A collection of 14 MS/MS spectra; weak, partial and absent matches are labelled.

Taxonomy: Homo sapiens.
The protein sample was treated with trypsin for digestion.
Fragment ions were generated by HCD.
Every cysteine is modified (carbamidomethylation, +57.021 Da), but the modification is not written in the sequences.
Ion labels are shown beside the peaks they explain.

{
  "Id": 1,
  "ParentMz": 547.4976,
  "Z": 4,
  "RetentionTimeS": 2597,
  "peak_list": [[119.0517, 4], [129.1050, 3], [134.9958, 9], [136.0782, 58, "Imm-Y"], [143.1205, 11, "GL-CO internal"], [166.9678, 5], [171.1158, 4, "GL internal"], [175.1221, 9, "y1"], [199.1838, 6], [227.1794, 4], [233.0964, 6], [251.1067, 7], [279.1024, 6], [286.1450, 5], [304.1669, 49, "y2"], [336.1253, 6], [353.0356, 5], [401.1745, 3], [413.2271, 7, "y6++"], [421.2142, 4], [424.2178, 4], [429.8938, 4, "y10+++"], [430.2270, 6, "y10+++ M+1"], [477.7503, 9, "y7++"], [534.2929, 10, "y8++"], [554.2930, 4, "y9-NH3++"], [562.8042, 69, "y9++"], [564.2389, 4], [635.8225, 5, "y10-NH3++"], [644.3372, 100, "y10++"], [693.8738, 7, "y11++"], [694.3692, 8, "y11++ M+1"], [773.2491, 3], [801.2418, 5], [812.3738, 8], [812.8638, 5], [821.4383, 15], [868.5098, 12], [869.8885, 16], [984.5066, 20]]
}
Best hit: [Carbamyl]-YDGFDCVYGLELHRDER (prob. 99%)

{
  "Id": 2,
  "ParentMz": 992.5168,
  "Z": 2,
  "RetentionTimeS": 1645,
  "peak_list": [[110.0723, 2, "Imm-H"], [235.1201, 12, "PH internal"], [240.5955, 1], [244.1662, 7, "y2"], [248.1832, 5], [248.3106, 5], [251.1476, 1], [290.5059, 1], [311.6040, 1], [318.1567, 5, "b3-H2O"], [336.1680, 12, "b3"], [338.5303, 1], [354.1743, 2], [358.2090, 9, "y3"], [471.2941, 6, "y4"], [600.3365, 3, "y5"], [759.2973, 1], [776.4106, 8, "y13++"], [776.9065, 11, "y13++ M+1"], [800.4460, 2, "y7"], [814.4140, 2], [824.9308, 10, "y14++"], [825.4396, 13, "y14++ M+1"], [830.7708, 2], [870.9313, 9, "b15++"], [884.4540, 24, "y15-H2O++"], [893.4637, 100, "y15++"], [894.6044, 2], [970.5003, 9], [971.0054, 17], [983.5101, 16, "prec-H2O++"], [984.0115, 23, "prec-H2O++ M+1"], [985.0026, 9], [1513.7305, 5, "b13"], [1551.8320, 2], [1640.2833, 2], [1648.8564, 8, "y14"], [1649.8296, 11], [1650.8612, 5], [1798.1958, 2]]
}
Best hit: TPHPHEEKVETVEINPK (prob. 99%)

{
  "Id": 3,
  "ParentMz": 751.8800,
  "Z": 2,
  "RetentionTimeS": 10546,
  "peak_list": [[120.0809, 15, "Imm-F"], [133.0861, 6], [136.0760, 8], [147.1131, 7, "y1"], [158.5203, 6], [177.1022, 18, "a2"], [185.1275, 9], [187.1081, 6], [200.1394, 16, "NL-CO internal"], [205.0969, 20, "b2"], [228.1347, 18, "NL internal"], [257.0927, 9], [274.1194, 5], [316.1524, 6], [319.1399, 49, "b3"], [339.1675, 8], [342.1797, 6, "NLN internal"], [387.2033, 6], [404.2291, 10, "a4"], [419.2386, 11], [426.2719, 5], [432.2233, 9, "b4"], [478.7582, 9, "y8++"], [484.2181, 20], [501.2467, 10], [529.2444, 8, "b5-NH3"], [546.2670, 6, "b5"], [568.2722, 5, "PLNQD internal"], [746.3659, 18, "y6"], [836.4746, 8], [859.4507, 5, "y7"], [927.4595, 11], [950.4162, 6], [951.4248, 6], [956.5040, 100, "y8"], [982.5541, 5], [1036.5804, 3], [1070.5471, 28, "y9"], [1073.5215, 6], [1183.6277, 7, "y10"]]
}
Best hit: GFNLNPLNQDELK as its M+1 isotope (prob. 90%)

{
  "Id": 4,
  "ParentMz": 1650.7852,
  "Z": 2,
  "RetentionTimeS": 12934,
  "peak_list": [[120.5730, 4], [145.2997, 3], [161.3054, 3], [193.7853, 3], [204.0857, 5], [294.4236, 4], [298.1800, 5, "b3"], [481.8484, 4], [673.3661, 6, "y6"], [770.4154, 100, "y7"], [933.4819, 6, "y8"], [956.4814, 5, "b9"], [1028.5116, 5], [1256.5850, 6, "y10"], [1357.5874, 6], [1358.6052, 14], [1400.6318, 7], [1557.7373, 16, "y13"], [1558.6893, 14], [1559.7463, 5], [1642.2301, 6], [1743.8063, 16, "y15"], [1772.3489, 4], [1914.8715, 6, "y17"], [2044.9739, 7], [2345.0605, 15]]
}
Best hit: SPIFGPEEVNSVEGNSVSITCYYPPTSVNR as its M+1 isotope (prob. 70%) or SPIFGPEEVNSVEGN[Deamidated]SVSITCYYPPTSVNR (prob. 10%) or SPIFGPEEVN[Deamidated]SVEGNSVSITCYYPPTSVNR (prob. 10%)

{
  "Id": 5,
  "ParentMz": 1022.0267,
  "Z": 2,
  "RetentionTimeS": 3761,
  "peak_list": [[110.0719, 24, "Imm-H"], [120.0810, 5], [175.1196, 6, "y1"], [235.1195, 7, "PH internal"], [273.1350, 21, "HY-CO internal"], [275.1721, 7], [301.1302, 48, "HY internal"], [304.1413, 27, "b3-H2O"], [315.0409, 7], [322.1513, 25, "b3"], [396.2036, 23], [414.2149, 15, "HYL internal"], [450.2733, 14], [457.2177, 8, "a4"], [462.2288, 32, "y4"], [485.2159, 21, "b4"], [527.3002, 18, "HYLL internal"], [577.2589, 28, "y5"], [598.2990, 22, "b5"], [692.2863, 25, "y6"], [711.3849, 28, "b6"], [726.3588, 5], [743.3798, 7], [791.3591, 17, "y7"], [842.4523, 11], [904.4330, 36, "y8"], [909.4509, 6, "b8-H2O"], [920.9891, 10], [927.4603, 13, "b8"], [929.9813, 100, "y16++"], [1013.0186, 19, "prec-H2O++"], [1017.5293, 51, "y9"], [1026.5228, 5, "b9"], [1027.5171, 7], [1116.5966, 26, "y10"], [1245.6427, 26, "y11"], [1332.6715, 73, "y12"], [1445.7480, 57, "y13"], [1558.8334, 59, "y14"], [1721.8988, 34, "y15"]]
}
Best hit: SPHYLLSEVILVDDASER (prob. 99%)

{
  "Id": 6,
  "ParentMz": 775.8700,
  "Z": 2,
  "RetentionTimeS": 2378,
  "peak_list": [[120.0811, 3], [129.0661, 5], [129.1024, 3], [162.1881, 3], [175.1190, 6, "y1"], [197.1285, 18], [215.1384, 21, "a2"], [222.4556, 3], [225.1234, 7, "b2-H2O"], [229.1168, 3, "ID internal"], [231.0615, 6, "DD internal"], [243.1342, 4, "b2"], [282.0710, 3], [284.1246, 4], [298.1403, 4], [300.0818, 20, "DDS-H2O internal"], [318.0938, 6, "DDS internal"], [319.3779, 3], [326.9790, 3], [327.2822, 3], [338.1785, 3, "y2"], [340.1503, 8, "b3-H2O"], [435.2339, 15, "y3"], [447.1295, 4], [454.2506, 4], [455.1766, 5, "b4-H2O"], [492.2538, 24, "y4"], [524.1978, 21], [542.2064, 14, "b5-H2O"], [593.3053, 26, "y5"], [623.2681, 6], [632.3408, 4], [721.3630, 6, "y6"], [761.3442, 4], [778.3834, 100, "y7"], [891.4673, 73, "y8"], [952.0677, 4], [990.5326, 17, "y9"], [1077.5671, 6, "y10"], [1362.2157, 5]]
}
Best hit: EIDDSVLGQTGPYR as its M+1 isotope (prob. 90%)

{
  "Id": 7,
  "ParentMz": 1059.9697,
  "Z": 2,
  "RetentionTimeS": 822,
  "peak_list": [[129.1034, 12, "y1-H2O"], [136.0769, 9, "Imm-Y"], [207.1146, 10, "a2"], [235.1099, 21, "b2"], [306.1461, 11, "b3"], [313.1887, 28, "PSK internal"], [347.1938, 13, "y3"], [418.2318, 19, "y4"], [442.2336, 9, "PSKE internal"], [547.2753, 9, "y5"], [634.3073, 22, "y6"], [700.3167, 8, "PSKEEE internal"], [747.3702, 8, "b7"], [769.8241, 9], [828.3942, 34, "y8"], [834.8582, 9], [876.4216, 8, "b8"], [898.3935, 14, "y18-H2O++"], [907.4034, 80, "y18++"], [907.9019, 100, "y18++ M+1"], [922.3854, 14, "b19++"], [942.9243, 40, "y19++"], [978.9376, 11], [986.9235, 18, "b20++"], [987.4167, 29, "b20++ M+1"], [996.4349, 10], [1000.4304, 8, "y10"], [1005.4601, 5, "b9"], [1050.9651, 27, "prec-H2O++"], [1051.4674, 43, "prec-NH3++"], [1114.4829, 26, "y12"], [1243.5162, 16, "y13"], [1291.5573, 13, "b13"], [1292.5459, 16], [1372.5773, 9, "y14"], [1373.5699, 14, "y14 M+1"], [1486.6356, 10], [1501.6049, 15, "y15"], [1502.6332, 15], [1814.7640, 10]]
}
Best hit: YAAPSKEEEGGGDGHSEAAEK (prob. 99%)

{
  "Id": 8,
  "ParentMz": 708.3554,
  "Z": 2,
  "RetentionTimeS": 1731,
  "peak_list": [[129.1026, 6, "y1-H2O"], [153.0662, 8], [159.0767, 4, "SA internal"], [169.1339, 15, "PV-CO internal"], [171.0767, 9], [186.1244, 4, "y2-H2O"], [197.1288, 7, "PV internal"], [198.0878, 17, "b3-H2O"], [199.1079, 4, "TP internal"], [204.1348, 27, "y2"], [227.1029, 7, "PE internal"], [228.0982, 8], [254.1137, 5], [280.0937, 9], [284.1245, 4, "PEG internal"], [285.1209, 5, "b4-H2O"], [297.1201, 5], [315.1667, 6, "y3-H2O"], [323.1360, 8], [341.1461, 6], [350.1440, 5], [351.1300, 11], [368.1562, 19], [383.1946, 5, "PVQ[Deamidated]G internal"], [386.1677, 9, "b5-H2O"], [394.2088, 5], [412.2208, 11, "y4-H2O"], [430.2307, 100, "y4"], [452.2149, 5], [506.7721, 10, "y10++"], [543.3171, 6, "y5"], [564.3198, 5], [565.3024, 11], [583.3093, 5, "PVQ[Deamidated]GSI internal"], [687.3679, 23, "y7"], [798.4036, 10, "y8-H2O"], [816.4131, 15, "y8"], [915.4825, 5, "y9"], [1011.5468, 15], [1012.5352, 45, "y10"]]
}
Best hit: GSASTPVQ[Deamidated]GSIPEGK (prob. 99%)

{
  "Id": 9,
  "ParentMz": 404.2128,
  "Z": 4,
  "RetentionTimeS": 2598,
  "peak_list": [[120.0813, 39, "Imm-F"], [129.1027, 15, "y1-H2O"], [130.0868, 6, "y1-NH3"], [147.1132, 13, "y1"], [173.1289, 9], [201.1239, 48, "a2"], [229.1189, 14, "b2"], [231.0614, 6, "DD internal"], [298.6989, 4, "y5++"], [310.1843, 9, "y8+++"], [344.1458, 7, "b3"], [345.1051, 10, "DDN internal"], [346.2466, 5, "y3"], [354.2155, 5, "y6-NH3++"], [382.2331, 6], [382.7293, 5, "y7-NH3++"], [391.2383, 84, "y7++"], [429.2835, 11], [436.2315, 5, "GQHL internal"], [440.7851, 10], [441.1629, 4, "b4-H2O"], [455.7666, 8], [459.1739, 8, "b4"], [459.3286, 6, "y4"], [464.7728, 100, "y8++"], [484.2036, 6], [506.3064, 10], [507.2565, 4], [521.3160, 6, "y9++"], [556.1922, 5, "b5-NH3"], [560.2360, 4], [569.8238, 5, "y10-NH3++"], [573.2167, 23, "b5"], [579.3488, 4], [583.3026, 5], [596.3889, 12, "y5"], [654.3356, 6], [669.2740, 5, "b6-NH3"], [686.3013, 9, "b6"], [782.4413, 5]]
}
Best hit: DLDDNLFGQHLAKK (prob. 99%)

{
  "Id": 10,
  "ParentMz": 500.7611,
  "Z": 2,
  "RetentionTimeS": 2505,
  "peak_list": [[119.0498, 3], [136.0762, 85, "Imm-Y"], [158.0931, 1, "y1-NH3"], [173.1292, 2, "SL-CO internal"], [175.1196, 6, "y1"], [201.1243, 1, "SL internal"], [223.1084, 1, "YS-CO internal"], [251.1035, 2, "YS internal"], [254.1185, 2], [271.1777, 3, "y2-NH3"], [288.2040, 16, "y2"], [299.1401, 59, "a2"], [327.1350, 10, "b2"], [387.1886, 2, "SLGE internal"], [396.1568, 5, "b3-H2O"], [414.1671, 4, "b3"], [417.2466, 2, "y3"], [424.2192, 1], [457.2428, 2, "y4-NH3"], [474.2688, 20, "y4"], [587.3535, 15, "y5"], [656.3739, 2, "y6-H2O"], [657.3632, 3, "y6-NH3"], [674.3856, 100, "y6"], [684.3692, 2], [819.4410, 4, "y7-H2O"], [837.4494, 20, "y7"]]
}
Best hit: YYSLGEIR (prob. 99%)

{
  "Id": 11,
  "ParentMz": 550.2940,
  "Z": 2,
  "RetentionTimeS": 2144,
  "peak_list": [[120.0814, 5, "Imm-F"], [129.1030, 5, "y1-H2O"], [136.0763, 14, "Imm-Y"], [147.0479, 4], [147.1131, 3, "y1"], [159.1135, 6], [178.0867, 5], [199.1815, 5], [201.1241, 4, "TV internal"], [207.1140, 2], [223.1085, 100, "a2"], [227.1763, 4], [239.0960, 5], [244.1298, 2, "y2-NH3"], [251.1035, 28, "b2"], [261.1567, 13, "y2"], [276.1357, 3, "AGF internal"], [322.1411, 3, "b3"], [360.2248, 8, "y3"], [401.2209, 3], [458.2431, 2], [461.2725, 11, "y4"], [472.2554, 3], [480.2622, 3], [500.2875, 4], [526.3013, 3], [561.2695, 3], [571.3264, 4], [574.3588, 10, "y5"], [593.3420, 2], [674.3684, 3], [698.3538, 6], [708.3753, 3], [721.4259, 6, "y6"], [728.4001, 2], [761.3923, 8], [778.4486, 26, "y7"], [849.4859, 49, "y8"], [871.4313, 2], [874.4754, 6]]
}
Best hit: SYAGFLTVNK (prob. 99%)

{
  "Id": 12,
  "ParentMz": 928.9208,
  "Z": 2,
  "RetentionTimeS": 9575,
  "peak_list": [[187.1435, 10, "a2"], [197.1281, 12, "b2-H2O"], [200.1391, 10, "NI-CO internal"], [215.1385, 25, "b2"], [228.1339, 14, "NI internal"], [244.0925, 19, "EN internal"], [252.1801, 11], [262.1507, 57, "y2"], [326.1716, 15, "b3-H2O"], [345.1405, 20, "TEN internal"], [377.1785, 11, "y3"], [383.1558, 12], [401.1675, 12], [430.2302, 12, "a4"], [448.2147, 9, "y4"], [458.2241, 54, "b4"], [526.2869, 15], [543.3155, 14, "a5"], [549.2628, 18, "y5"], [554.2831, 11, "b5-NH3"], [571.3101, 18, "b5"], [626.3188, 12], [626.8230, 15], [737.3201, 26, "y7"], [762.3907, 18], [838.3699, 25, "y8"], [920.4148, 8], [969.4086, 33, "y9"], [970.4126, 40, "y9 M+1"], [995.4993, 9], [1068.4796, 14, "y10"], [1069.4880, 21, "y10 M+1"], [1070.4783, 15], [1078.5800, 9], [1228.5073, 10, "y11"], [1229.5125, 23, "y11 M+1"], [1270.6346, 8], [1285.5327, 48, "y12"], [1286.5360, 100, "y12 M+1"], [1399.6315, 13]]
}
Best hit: ITENIGCVMTGMTADSR as its M+1 isotope (prob. 90%)

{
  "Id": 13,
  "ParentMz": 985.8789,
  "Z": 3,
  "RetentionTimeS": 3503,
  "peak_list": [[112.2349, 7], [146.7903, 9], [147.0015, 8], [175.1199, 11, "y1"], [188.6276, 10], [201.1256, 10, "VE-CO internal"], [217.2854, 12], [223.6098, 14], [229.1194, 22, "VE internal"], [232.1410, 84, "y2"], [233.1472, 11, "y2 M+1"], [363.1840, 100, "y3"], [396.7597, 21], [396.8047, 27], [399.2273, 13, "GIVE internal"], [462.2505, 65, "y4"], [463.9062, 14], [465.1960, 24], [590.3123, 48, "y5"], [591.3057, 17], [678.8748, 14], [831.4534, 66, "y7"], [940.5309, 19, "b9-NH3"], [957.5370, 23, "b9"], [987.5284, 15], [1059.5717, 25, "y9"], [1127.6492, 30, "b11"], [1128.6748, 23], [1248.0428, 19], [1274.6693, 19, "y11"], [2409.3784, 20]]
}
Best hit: LGLVFDNVVGIVEVINSQDIQIQVMGR (prob. 90%)

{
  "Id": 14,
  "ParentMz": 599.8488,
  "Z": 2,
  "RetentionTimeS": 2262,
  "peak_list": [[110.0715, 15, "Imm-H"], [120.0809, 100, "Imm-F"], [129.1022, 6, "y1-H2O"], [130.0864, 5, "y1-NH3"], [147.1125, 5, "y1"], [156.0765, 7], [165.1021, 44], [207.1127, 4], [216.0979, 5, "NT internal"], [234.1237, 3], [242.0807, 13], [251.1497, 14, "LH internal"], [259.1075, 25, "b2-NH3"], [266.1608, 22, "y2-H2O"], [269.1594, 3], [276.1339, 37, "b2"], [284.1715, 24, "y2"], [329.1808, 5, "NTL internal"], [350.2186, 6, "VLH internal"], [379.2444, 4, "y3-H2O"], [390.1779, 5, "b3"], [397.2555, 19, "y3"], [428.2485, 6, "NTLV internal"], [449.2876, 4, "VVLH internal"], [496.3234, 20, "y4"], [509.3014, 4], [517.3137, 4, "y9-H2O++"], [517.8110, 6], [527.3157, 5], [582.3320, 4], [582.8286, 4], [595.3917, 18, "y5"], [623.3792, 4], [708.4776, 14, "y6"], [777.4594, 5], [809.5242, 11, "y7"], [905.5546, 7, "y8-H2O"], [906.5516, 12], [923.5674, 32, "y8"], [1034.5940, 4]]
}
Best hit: FQNTLVVLHK (prob. 99%)